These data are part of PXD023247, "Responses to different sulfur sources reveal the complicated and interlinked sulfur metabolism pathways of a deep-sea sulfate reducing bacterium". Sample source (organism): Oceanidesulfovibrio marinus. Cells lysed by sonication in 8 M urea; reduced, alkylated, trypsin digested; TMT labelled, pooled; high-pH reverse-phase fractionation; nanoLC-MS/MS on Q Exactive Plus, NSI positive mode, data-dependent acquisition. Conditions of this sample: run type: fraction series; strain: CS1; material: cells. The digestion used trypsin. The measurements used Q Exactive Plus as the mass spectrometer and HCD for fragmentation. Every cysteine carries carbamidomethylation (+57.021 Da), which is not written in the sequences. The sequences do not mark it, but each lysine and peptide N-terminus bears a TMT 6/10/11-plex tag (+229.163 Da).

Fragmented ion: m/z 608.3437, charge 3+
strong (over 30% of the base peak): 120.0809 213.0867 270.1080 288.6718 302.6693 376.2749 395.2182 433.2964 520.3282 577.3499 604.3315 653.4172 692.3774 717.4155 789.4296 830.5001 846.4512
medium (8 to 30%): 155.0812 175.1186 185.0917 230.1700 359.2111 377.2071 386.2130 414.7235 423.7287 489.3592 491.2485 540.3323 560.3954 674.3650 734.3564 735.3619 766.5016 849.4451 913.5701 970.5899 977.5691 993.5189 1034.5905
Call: M(+15.99)NILIFGPN(+0.98)GSGK - 0.99
Formula: C76[13C]8H137N17[15N]2O23S | Precursor error: +1.5 ppm | Backbone bonds with an ion: 12 of 12 | Protein match: Adenylate kinase (adk, A0A6P1ZIH6) | Stretches of unproven order: none
Fragment matches: 376.2749 = y1, 433.2964 = y2, 520.3282 = y3, 577.3499 = y4, 692.3774 = y5, 789.4296 = y6, 395.2182 = y6(2+), 846.4512 = y7, 423.7287 = y7(2+), 993.5189 = y8, 377.2071 = b1, 491.2485 = b2, 604.3315 = b3, 717.4155 = b4, 830.5001 = b5, 977.5691 = b6, 1034.5905 = b7, 674.3650 = y5-H2O, 386.2130 = y6-H2O(2+), 414.7235 = y7-H2O(2+), 540.3323 = b3-CH4SO, 653.4172 = b4-CH4SO, 766.5016 = b5-CH4SO, 913.5701 = b6-CH4SO, 970.5899 = b7-CH4SO, 155.0812 = internal GP, 185.0917 = internal PN(+0.98)-CO, 213.0867 = internal PN(+0.98), 270.1080 = internal GPN(+0.98), 120.0809 = imm(F), 230.1700 = intact tag